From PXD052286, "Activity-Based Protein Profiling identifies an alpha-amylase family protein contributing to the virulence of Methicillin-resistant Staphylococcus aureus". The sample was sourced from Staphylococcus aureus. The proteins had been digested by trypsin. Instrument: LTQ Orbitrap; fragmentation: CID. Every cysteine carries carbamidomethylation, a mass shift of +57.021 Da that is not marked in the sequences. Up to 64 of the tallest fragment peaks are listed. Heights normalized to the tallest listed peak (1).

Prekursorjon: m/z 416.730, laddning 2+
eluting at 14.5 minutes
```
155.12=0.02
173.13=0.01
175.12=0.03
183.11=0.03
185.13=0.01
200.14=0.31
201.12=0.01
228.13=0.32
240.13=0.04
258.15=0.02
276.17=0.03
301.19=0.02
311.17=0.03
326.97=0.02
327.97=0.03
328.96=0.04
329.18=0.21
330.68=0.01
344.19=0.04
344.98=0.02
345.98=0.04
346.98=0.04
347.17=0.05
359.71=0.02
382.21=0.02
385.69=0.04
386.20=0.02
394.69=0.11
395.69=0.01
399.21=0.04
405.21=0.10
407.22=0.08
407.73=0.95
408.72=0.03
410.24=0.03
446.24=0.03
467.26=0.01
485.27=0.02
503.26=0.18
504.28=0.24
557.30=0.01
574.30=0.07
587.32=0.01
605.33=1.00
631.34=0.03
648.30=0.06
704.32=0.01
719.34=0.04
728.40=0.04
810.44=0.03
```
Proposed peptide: NLTVETR
How sure: 99%
Modifications: none; Share of listed intensity explained: 73%; Bond coverage: 6 of 6; Organism: Staphylococcus aureus; Order taken from the database: none
Ions assigned:
- y1, 175.12
- y2, 276.17
- y3, 405.21
- y4, 504.28
- y5, 605.33
- y6^2, 359.71
- b2, 228.13
- b3, 329.18
- b5, 557.30
- y5-H2O, 587.32
- b3-H2O, 311.17
- b4-H2O, 410.24
- a2, 200.14
- a3, 301.19
- prec-H2O^2, 407.73
- int. TV-CO, 173.13
- int. TV-H2O, 183.11
- int. TV, 201.12